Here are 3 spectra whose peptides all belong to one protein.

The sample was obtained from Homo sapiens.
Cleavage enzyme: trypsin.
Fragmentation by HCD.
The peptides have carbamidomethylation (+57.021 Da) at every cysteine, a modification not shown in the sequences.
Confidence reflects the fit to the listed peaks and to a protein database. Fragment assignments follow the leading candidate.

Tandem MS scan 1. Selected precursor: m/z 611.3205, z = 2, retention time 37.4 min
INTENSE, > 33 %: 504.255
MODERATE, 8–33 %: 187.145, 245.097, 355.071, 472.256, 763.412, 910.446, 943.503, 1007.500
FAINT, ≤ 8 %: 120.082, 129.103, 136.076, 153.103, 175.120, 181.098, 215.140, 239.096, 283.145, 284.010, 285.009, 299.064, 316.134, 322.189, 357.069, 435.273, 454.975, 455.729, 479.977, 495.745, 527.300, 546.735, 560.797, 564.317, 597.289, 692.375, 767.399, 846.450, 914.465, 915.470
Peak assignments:
175.120,y1
322.189,y2
435.273,y3
564.317,y4
692.375,y5
763.412,y6
910.446,y7
455.729,y7^2+
1007.500,y8
504.255,y8^2+
560.797,y9^2+
215.140,b2
846.450,y7-CH4SO
943.503,y8-CH4SO
472.256,y8-CH4SO^2+
495.745,y8-NH3^2+
187.145,a2
245.097,internal PM(ox)
316.134,internal PM(ox)A
120.082,immonium F
Interpretation: TLPM(ox)AQEIFR
P(correct): 0.99
Lower-ranked matches: nothing close

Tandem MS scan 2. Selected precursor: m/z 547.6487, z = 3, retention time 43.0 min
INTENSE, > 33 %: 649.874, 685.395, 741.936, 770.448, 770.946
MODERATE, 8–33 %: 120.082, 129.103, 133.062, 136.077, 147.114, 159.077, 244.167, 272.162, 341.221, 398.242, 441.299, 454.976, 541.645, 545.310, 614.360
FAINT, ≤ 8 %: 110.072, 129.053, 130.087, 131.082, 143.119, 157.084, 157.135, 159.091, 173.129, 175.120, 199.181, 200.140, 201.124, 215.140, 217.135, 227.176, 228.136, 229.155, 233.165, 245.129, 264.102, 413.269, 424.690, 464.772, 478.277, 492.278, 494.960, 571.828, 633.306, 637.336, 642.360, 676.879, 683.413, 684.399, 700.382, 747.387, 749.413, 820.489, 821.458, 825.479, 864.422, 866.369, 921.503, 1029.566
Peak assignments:
147.114,y1
244.167,y2
341.221,y3
398.242,y4
545.310,y5
821.458,y7
614.360,y10^2+
649.874,y11^2+
685.395,y12^2+
741.936,y13^2+
494.960,y13^3+
770.448,y14^2+
159.077,b2
272.162,b3
820.489,b8
492.278,b9^2+
129.103,y1-H2O
130.087,y1-NH3
676.879,y12-NH3^2+
131.082,a2
541.645,prec-H2O^3+
110.072,immonium H
120.082,immonium F
136.077,immonium Y
770.946,y14^2+ M+1
Interpretation: TGLAALRHYLFGPPK
P(correct): 0.99
Lower-ranked matches: nothing close

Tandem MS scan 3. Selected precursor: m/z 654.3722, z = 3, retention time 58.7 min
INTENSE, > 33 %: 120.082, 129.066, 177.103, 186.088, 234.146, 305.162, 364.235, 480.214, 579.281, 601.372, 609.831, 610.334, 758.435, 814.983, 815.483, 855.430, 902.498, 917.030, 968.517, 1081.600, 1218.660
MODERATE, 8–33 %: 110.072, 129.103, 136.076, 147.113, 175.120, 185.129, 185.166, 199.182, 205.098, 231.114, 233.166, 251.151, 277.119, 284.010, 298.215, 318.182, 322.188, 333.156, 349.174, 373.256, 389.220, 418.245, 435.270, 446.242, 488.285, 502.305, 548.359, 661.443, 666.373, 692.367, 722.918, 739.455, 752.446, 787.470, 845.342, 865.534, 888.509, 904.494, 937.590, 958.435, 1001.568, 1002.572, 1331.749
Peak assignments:
147.113,y1
234.146,y2
349.174,y3
480.214,y4
579.281,y5
692.367,y6
855.430,y7
968.517,y8
1081.600,y9
1218.660,y10
609.831,y10^2+
1331.749,y11
666.373,y11^2+
722.918,y12^2+
758.435,y13^2+
814.983,y14^2+
888.509,y15^2+
917.030,y16^2+
129.066,b2
186.088,b3
333.156,b4
446.242,b5
129.103,y1-H2O
305.162,a4
418.245,a5
177.103,internal GF-CO
185.129,internal LA
205.098,internal GF
251.151,internal LH
298.215,internal LAL
318.182,internal GFL
364.235,internal LLH
389.220,internal AGFL
435.270,internal ALLH
110.072,immonium H
120.082,immonium F
136.076,immonium Y
610.334,y10^2+ M+1
815.483,y14^2+ M+1
Interpretation: GAGFLALLHLLYLVMDSK
P(correct): 0.99
Lower-ranked matches: nothing close

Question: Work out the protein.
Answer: ELMO domain-containing protein 3 (ELMOD3, Q96FG2).

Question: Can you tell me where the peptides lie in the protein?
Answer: TGLAALRHYLFGPPK (130-144), GAGFLALLHLLYLVMDSK (212-229), TLPMAQEIFR (230-239).

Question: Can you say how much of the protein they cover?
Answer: 43 out of 381 residues (11%).